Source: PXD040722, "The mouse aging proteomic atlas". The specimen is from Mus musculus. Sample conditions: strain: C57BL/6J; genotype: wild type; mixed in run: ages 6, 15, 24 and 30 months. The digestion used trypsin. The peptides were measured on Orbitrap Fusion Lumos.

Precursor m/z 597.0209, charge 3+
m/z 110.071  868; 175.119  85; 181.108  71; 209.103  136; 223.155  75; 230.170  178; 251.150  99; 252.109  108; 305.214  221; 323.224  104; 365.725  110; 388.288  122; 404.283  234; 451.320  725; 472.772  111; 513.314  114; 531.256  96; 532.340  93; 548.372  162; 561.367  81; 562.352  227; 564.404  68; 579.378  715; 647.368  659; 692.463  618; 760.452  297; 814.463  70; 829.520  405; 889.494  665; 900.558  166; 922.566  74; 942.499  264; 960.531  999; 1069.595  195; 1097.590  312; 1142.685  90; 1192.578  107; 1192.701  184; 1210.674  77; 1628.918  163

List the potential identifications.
{"[TMTpro]-VQDLEAHLQK[TMTpro]": "99%"}

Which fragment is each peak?
110.07 = imm(H) | 181.11 = int. AH-CO | 209.10 = int. AH | 223.16 = int. HL-CO | 251.15 = int. HL | 305.21 = intact tag | 404.28 = b1 | 451.32 = y1 | 532.34 = b2 | 561.37 = y2-H2O | 562.35 = y2-NH3 | 579.38 = y2 | 647.37 = b3 | 692.46 = y3 | 760.45 = b4 | 829.52 = y4 | 889.49 = b5 | 900.56 = y5 | 960.53 = b6 | 1069.60 = a7 | 1097.59 = b7 | 1142.69 = y7 | 1210.67 = b8

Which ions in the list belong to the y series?
y1, y2, y3, y4, y5 and y7.

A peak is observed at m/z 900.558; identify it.
mz=900.558; ion=y5; description=the last 5 residues (AHLQK), charge 1+

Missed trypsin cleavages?
No missed cleavages.